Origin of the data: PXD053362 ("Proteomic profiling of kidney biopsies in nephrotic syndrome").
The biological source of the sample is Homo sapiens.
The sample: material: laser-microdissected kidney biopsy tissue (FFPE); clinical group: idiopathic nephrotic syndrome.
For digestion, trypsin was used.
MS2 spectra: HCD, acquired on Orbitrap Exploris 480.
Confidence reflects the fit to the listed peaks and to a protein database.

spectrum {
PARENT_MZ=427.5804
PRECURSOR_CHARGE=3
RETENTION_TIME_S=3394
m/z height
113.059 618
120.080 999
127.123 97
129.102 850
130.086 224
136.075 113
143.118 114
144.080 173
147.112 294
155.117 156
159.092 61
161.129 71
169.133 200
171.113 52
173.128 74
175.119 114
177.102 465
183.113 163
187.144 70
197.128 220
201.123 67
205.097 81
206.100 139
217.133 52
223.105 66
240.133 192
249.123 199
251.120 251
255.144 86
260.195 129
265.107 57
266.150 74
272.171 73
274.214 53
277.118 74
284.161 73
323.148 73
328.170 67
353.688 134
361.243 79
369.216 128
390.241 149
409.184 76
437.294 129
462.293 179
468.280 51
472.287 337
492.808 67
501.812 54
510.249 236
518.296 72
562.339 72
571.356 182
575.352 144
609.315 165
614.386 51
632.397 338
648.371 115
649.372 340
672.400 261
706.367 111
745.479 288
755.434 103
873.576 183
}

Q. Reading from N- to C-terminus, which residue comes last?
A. Lysine, written K.

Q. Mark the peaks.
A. imm(F) (120.08), y1-H2O (129.10), y1-NH3 (130.09), y1 (147.11), a2 (251.12), y2 (260.20), b6++ (353.69), y3 (361.24), y8++ (437.29), y4 (462.29), y9-H2O++ (492.81), y9++ (501.81), FEKL internal (518.30), y10++ (575.35), y6-H2O (614.39), y6 (632.40), b6 (706.37), y7 (745.48), y8 (873.58)

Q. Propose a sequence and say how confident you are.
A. MFEKLGITTIK - 99%

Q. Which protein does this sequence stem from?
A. Glycine amidinotransferase, mitochondrial (GATM, P50440), residues 382 to 392.

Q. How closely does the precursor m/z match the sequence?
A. The calculated m/z equals 427.5809; accordingly, the error equals -1.3 ppm.

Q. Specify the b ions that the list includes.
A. b6.